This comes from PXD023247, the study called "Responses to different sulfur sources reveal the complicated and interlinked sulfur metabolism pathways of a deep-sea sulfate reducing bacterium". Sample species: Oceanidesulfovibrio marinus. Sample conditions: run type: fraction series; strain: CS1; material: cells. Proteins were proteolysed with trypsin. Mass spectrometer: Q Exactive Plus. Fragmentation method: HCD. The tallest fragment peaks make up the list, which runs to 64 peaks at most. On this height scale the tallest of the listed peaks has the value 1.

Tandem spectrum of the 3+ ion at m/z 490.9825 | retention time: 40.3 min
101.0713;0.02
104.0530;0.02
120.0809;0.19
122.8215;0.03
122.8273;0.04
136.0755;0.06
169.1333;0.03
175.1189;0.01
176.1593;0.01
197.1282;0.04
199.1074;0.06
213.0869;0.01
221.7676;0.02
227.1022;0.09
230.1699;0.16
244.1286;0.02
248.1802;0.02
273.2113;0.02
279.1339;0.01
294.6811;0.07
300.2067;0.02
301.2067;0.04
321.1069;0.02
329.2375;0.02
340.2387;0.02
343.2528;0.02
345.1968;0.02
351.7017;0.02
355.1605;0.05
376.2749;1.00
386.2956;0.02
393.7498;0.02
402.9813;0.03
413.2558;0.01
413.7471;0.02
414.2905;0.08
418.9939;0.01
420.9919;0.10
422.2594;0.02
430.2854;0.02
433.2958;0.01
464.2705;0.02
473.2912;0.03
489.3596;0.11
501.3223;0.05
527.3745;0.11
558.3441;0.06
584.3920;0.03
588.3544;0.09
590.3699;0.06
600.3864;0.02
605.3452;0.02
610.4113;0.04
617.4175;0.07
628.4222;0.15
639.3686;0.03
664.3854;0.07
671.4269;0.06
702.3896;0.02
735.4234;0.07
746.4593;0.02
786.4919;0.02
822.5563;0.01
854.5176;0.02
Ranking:
1. (tmt)-AILTPEQLK(tmt), confident, 99%
Modified residues: a TMT 6/10/11-plex tag on the N-terminus and a TMT 6/10/11-plex tag on K9 | Calculated monoisotopic mass: 1469.9223 Da | Precursor error: +2.3 ppm | Matched intensity: 58% | Measured neutral mass: 1469.926 Da
Peak identities: imm Q at 101.0713, internal TP at 199.1074, internal PE at 227.1022, whole tag at 230.1699, a1 at 273.2113, b1 at 301.2067, internal PEQ at 355.1605, y1 at 376.2749, a2 at 386.2956, y5-H2O^2+ at 413.2558, y5-NH3^2+ at 413.7471, b2 at 414.2905, y5^2+ at 422.2594, y6-NH3^2+ at 464.2705, y2 at 489.3596, b3 at 527.3745, y3-NH3 at 600.3864, b4-H2O at 610.4113, y3 at 617.4175, b4 at 628.4222, y4 at 746.4593, b6 at 854.5176
Probable second peptide in the scan: (tmt)-SLAYAFPDK(tmt) (3+, m/z 490.62): b2 at 430.2854, b3 at 501.3223, y3 at 588.3544, b4 at 664.3854, b5 at 735.4234